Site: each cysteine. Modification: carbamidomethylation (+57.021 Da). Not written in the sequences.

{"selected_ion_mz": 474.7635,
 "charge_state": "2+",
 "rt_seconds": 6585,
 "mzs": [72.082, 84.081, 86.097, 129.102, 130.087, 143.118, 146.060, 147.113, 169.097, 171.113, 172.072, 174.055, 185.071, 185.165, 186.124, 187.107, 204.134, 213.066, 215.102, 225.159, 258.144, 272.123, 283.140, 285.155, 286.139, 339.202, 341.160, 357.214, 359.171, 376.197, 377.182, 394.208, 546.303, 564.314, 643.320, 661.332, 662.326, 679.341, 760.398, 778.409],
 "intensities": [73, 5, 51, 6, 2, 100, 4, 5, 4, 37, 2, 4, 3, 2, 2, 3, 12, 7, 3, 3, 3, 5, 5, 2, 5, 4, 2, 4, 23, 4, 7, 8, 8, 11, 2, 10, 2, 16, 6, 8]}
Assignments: immonium V = 72.082, immonium K-NH3 = 84.081, y1-H2O = 129.102, y1-NH3 = 130.087, a2 = 143.118, y1 = 147.113, b2 = 171.113, int. VN[Deamidated]-CO = 187.107, int. VN[Deamidated] = 215.102, int. AVN[Deamidated] = 286.139, y5 = 564.314, y6 = 679.341, y7 = 778.409
Top candidate: VAVN[Deamidated]NFGVK
Assignment confidence: likely
Alternatives: VAVN[Deamidated]NFVGK [long shot]

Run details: The sample analysed here came from Felis catus. Conditions of this sample: material: brain tissue; health: healthy. Protease used: trypsin. Tandem mass spectra were obtained on Q Exactive HF by means of HCD fragmentation.